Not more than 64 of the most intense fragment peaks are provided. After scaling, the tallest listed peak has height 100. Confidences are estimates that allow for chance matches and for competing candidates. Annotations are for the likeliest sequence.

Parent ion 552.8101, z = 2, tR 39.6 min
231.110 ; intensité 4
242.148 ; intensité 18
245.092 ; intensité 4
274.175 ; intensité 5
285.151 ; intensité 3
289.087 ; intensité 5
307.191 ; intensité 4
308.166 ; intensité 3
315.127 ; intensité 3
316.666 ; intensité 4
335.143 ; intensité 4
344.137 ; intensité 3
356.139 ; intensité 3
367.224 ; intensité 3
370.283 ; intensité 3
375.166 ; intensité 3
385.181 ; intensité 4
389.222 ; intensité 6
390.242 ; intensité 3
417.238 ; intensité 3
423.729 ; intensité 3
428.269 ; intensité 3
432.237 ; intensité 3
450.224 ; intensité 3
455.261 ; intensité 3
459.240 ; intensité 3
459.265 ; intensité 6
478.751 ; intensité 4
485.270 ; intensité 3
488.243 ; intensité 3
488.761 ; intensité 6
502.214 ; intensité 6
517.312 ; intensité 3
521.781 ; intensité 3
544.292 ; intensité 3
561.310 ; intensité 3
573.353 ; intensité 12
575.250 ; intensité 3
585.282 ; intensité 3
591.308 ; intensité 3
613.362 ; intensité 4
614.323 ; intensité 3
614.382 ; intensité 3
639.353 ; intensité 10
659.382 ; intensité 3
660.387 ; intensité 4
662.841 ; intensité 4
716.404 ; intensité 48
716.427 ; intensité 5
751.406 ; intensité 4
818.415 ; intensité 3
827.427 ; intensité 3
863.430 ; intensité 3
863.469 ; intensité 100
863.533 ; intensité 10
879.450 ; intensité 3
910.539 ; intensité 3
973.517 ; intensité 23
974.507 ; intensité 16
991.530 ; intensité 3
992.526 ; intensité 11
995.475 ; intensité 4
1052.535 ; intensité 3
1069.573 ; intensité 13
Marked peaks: 459.265 = y4 | 659.382 = y6 | 716.404 = y7 | 863.469 = y8 | 432.237 = y8 2+ | 991.530 = y9 | 242.148 = b2 | 389.222 = b3 | 423.729 = y8-NH3 2+ | 973.517 = y9-H2O | 974.507 = y9-NH3 | 544.292 = prec-NH3 2+
Best candidate: IQFGSLNIGR
Estimated probability: 99%
Could also be: none
Mods: none
Chemical formula: C49H81N15O14
Share of listed intensity explained: 51%
Bonds covered: 5 of 9
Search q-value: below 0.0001
Organism: Caulobacter vibrioides
Observed mass: 1103.606 Da
Order taken from the database: S5-L6, N7-R10

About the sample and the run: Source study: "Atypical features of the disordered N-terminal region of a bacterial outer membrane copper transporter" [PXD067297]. This one is from Caulobacter vibrioides NA1000. Conditions of this sample: strain: NA1000; medium: PYE. The digesting enzyme was trypsin. Measurements were performed with timsTOF Pro as the instrument.